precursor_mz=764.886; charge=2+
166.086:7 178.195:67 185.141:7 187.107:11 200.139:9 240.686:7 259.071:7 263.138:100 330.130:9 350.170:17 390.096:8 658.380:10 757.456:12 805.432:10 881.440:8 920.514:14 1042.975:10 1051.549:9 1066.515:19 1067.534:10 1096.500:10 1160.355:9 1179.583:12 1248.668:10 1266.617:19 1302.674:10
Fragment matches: 166.086 [y1], 263.138 [y2], 350.170 [y3], 1067.534 [y9], 1066.515 [b10], 1179.583 [b11], 1266.617 [b12]
Candidates:
1. LGFGSFVDKDISPF (probable, 90%)
Molecular formula: C73H105N15O21 | Protein match: Integrin beta-5 (ITGB5, P18084) | Species: Homo sapiens | Observed mass: 1527.757 Da | Specificity: one end was not made by the enzyme

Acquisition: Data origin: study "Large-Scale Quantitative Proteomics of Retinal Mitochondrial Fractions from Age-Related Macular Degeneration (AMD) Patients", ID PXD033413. Sample organism: Homo sapiens. RPE pellets freeze/thawed, differential centrifugation to organelle-enriched fraction; surfactant cocktail extraction, precipitation, on-pellet tryptic digestion; nano-LC (65 cm C18, 180 min) Orbitrap Fusion Lumos DDA, HCD, 240k MS1 (IonStar label-free). Sample details: material: retinal pigment epithelium, organelle-enriched fraction; clinical group: no AMD (Minnesota Grading System stage 1). Protein digestion was performed with trypsin. The spectra were recorded on Orbitrap Fusion Lumos.